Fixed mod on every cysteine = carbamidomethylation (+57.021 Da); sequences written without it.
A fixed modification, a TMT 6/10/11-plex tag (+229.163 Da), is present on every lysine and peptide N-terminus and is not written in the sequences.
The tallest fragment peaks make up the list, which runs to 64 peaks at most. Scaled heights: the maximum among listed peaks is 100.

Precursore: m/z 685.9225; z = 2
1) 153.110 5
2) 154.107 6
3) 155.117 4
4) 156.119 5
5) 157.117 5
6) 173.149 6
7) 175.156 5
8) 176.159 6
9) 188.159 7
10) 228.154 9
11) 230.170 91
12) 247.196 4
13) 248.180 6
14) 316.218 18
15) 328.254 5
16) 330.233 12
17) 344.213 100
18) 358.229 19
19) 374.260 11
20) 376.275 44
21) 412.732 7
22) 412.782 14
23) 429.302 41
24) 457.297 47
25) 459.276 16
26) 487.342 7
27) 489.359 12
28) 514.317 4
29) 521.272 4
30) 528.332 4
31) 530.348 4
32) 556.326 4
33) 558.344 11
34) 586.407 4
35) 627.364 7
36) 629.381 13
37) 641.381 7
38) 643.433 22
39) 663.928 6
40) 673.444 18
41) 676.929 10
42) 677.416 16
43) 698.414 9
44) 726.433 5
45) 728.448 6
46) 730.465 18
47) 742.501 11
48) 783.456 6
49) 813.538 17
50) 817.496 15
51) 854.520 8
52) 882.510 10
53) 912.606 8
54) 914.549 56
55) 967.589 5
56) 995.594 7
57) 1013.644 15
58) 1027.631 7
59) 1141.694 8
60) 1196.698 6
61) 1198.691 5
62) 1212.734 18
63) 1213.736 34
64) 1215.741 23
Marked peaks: 376.275 [y1]; 489.359 [y2]; 673.444 [y4]; 730.465 [y5]; 817.496 [y6]; 914.549 [y7]; 1027.631 [y8]; 514.317 [y8^2]; 344.213 [b1]; 457.297 [b2]; 641.381 [b4]; 316.218 [a1]; 429.302 [a2]; 677.416 [prec-NH3^2]; 230.170 [intact tag]
Peptide call: NLPSGPSLK
Confidence: firm
PTMs: only the fixed ones
Chemical formula: C56[13C]8H109N13[15N]2O17
Calculated mass: 1369.8335 Da
Error: -2.2 ppm
Bonds covered: 7 of 8
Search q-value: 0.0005

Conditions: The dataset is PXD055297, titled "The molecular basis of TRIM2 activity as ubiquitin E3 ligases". The study's record names Homo sapiens and Mus musculus. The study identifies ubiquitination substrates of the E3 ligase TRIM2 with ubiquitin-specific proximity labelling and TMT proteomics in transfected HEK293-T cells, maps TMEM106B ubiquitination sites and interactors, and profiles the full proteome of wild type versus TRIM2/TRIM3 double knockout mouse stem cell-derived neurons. Sample conditions: method: TMT isobaric labelling, high pH reversed-phase fractionation, nanoLC-MS/MS DDA; fraction: fraction 3. Digestion protease: trypsin. Fragmentation mode: HCD.